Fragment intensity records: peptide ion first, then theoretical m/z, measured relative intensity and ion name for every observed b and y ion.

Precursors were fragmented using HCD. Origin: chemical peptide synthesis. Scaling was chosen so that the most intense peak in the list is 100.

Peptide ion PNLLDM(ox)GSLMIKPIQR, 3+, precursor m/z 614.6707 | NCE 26
175.119; 8 y1
212.103; 74 b2
325.187; 50 b3
438.271; 9 b4
443.271; 5 y7^2
513.314; 77 y4
553.298; 10 b5
571.839; 6 y10^2
641.409; 34 y5
645.357; 43 y11^2
702.871; 100 y12^2
754.493; 20 y6
759.413; 94 y13^2
815.955; 93 y14^2
872.976; 68 y15^2
885.534; 21 y7
957.471; 10 b9

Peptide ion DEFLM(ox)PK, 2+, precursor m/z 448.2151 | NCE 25
147.113; 1 y1
244.166; 29 y2
245.077; 51 b2
252.646; 1 y4^2
326.180; 9 y5^2
391.201; 19 y3
392.145; 7 b3
504.285; 43 y4
505.229; 1 b4
651.353; 100 y5
780.396; 1 y6

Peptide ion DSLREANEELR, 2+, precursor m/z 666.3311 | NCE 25
175.119; 9 y1
288.203; 42 y2
316.150; 1 b3
417.246; 7 y3
472.251; 3 b4
508.760; 1 y8^2
522.733; 1 b9^2
546.288; 1 y4
601.294; 3 b5
608.818; 100 y10^2
660.331; 2 y5
731.368; 5 y6
860.411; 5 y7
915.417; 7 b8
1044.459; 30 b9
1157.543; 6 b10

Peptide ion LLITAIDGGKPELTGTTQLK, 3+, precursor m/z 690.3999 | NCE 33
147.113; 10 y1
227.175; 100 b2
260.197; 11 y2
340.259; 9 b3
388.255; 4 y3
441.307; 6 b4
489.303; 7 y4
512.344; 8 b5
544.303; 8 y10^2
590.351; 3 y5
608.351; 5 y11^2
636.862; 2 y12^2
647.372; 13 y6
665.372; 19 y13^2
722.886; 24 y14^2
748.420; 13 y7
779.428; 23 y15^2
814.946; 27 y16^2
861.504; 8 y8
865.470; 43 y17^2
922.012; 28 y18^2
978.554; 4 y19^2
990.547; 3 y9
1087.599; 69 y10
1215.694; 1 y11
1272.716; 2 y12
1329.737; 5 y13
1444.764; 7 y14
1628.885; 1 y16

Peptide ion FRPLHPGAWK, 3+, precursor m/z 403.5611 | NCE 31
147.113; 65 y1
279.655; 98 y5^2
304.177; 19 b2
326.190; 28 b5^2
333.192; 33 y2
403.227; 92 b7^2
404.229; 32 y3
438.746; 14 b8^2
461.251; 84 y4
514.314; 91 b4
531.304; 7 y9^2
558.303; 64 y5
651.373; 100 b5

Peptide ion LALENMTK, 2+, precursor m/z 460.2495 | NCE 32
147.113; 9 y1
185.128; 45 b2
248.160; 17 y2
368.189; 4 y6^2
379.201; 12 y3
493.244; 27 y4
622.286; 39 y5
735.371; 100 y6
806.408; 72 y7

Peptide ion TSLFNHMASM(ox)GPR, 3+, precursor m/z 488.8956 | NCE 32
175.119; 8 y1
189.087; 70 b2
272.172; 7 y2
282.134; 2 y5^2
302.171; 3 b3
329.193; 22 y3
350.674; 2 b6^2
449.239; 1 b4
451.702; 87 y8^2
476.229; 9 y4
495.229; 1 b9^2
508.724; 56 y9^2
563.261; 37 y5
582.258; 94 y10^2
634.298; 90 y6
638.800; 100 y11^2
682.316; 72 y12^2
700.341; 4 b6
765.338; 69 y7
902.397; 23 y8
1016.440; 10 y9
1163.508; 2 y10

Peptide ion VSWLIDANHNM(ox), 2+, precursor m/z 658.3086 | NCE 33
166.053; 14 y1
187.108; 16 b2
280.096; 13 y2
373.187; 40 b3
415.677; 2 y7^2
417.155; 40 y3
486.271; 15 b4
531.198; 19 y4
565.258; 2 y9^2
599.355; 1 b5
602.235; 30 y5
717.262; 86 y6
830.346; 100 y7
943.430; 47 y8
1129.510; 7 y9
1216.542; 6 y10

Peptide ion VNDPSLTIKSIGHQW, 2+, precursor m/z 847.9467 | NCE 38
205.097; 92 y1
214.119; 74 b2
329.146; 100 b3
333.156; 66 y2
470.215; 72 y3
527.236; 64 y4
727.352; 74 y6
855.447; 74 y7
968.531; 39 y8
968.541; 39 b9
1069.579; 46 y9
1269.695; 19 y11
1366.748; 19 y12

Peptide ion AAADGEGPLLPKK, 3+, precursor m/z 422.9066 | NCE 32
143.081; 61 b2
147.113; 21 y1
214.119; 3 b3
275.208; 10 y2
329.146; 3 b4
348.244; 12 y6^2
372.261; 100 y3
376.755; 17 y7^2
469.787; 17 y9^2
485.345; 23 y4
527.301; 21 y10^2
562.819; 18 y11^2
572.231; 3 b7
598.338; 6 y12^2
598.429; 6 y5
695.481; 23 y6
752.503; 40 y7
881.545; 6 y8
938.567; 12 y9
1053.594; 5 y10